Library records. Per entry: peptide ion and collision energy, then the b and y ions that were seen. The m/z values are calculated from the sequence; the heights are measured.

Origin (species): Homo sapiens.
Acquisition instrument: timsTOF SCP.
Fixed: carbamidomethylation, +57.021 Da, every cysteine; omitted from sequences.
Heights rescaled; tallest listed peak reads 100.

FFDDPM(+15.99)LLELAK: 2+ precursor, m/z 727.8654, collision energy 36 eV
295.144 87 b2
331.234 100 y3
410.171 14 b3
460.277 67 y4
525.198 61 b4
573.361 27 y5
622.251 81 b5
686.445 35 y6
833.480 40 y7
930.533 7 y8
995.454 31 b8
1045.560 61 y9
1160.587 63 y10

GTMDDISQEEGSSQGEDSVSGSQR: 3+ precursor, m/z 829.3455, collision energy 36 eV
290.117 85 b3
447.231 69 y4
520.171 27 b5
534.263 98 y5
575.260 85 y11 2+
618.776 49 y12 2+
633.255 93 b6
633.331 29 y6
662.292 63 y13 2+
690.803 62 y14 2+
720.287 49 b7
720.363 65 y7
835.390 94 y8
848.345 38 b8
927.391 64 y18 2+
964.433 44 y9
977.388 100 b9
983.933 60 y19 2+
1021.454 28 y10
1106.431 24 b10
1149.513 15 y11
1164.480 38 y22 2+
1250.484 33 b12
1337.516 48 b13

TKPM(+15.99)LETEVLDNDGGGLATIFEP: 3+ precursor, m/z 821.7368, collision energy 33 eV
245.113 91 y2
473.731 66 b8 2+
474.238 78 b4
523.265 9 b9 2+
587.322 86 b5
606.313 45 y5
694.342 72 b12 2+
716.365 16 b6
751.856 95 b13 2+
817.412 35 b7
893.930 70 b17 2+
946.455 60 b8
979.972 24 b19 2+
1110.049 100 b21 2+
1174.570 42 b22 2+
1190.569 58 y12
1273.634 41 b11

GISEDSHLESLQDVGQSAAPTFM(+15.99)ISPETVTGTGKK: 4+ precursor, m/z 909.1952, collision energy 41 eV
433.277 46 y4
490.298 42 y5
509.282 47 y10 2+
528.236 53 b10 2+
584.778 34 b11 2+
591.346 17 y6
648.807 47 b12 2+
682.858 45 y13 2+
690.414 57 y7
706.320 75 b13 2+
726.305 50 b7
755.855 45 b14 2+
756.392 71 y14 2+
791.462 57 y8
839.389 44 b8
855.443 63 y16 2+
890.961 100 y17 2+
891.911 41 b17 2+
920.505 39 y9
926.480 36 y18 2+
968.432 39 b9
969.996 51 y19 2+
1017.557 11 y10
1034.025 24 y20 2+
1055.464 36 b10
1062.536 64 y21 2+
1104.589 21 y11
1168.548 59 b11
1169.583 89 y23 2+
1233.613 39 y24 2+
1364.709 20 y13
1510.702 25 b14